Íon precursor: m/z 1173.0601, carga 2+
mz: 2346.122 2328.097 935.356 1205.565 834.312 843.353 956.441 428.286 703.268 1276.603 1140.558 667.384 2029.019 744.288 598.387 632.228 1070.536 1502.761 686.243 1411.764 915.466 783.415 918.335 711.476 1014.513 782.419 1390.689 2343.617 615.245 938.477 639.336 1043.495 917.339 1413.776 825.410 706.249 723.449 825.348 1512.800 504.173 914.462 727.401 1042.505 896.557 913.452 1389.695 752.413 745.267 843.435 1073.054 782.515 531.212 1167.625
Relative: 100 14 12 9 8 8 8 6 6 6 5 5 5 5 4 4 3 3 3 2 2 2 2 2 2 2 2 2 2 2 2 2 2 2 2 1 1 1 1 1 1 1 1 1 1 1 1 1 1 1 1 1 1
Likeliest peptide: (pyro)-QDMEQAM(ox)TPSEMANALGLPALK [probable]
Chemical formula: C98H161N25O35S3; Error: +13.1 ppm; Share of listed intensity explained: 8%; Protein: ADP-ribosylation factor-like protein 1 (Arl1, P61211); Precursor neutral mass: 2344.106 Da; Order not shown by the fragments: Q1-A6, P9-A13, G17-L18, P19-K22
Assigned peaks:
  428.286 y4
  598.387 y6
  686.243 b6
  1411.764 y14
  711.476 y7
  1512.800 y15
  896.557 y9
  782.515 y8

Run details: Sample from Mus musculus. The sample: material: sperm from caudal epididymis; time: 8 weeks old; multiplexed genotypes: Tmem232 knockout and wild type. The proteins had been digested by trypsin. Spectra were acquired on timsTOF Pro. Fragment peaks have been charge-reduced to 1+ wherever their charge could be determined.